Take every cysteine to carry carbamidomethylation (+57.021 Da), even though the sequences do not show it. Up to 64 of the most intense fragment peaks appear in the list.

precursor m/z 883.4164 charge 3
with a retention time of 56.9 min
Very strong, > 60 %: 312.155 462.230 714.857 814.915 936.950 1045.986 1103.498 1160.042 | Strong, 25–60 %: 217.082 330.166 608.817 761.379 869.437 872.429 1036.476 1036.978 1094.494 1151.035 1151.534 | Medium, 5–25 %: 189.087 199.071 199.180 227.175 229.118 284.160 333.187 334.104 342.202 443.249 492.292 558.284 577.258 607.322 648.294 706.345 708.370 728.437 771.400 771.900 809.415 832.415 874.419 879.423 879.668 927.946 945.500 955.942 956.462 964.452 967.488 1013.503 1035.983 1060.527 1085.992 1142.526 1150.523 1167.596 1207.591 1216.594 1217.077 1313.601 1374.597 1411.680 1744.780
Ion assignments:
189.087 a2
199.071 b2-H2O
199.180 internal-IL-CO
217.082 b2
227.175 internal-IL
229.118 internal-LD
312.155 b3-H2O
330.166 b3
333.187 y3
334.104 internal-DW[Dioxidation]
342.202 internal-ILD
443.249 b4
462.230 y4
577.258 y5
608.817 y11^2+
648.294 y6
706.345 y13-NH3^2+
714.857 y13^2+
761.379 y7
771.400 y14^2+
771.900 y14^2+ 13C
814.915 y15^2+
832.415 y8
872.429 y16^2+
927.946 y17-H2O^2+
936.950 y17^2+
945.500 y9
1036.978 y18-H2O^2+
1045.986 y18^2+
1060.527 y10
1094.494 y19-H2O^2+
1103.498 y19^2+
1151.035 y20-H2O^2+
1151.534 y20-NH3^2+
1160.042 y20^2+
1411.680 y13-NH3
Match: DTILDW[Dioxidation]EDSLPDRDLALADEASR
Confidence: 90%
Next best: none
Modified residues: dioxidation on W6; Matched intensity: 80%; Bonds covered: 18 of 22; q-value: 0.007; Neutral mass: 2647.227 Da; Order taken from the database: D1-T2, P11-D12, A21-R23

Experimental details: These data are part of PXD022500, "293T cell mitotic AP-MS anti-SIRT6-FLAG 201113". Taxon: Homo sapiens. The sample: strain: HEK293T; material: cells; treatment: paclitaxel (mitotic arrest); time: mitosis; medium: DMEM with 10% fetal bovine serum; extract: anti-FLAG immunoprecipitation, in-gel digest. The proteins underwent trypsin digestion. Instrument = Q Exactive HF; fragmentation = HCD.